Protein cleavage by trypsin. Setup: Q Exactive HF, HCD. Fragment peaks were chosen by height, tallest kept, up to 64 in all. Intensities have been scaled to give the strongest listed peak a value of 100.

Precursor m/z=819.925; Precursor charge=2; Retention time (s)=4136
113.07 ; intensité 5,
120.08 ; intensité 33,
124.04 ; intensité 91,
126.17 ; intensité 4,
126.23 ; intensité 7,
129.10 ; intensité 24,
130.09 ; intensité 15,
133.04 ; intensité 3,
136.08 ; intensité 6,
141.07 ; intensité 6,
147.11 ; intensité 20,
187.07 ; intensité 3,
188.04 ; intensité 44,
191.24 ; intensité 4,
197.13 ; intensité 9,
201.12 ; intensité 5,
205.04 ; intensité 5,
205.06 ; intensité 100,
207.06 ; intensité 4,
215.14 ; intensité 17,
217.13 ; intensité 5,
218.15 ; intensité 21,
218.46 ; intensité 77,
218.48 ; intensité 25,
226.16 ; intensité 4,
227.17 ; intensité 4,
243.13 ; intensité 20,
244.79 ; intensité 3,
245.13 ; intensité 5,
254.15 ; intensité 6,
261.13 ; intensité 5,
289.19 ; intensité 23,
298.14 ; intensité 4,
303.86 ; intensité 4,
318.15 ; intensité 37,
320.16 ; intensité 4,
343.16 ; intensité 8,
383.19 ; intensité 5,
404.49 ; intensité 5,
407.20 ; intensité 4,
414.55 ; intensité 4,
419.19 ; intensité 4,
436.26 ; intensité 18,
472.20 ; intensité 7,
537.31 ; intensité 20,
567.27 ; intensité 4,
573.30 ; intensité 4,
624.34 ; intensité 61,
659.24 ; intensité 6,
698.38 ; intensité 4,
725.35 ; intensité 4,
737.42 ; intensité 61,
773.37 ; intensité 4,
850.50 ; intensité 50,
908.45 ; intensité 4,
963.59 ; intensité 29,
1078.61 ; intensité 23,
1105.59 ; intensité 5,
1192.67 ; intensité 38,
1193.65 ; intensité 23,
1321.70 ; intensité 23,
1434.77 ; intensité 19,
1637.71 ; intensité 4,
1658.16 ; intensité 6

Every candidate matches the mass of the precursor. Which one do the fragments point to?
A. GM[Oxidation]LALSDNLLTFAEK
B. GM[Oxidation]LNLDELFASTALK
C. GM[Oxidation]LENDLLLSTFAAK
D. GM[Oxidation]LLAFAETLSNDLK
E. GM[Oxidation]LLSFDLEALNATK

Option C, GM[Oxidation]LENDLLLSTFAAK.

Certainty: 0.99
Ion assignments:
mz,ion
147.11,y(1)
218.15,y(2)
289.19,y(3)
436.26,y(4)
537.31,y(5)
624.34,y(6)
737.42,y(7)
850.50,y(8)
963.59,y(9)
1078.61,y(10)
1192.67,y(11)
1321.70,y(12)
1434.77,y(13)
205.06,b(2)
318.15,b(3)
129.10,y(1)-H2O
130.09,y(1)-NH3
201.12,y(2)-NH3
141.07,b(2)-CH4SO
254.15,b(3)-CH4SO
383.19,b(4)-CH4SO
659.24,b(6)-NH3
725.35,b(7)-CH4SO
215.14,internal-LE-CO
227.17,internal-LL
243.13,internal-LE
261.13,internal-M[Oxidation]L
320.16,internal-TFA
343.16,internal-NDL
407.20,internal-STFA
472.20,internal-LEND
120.08,imm. F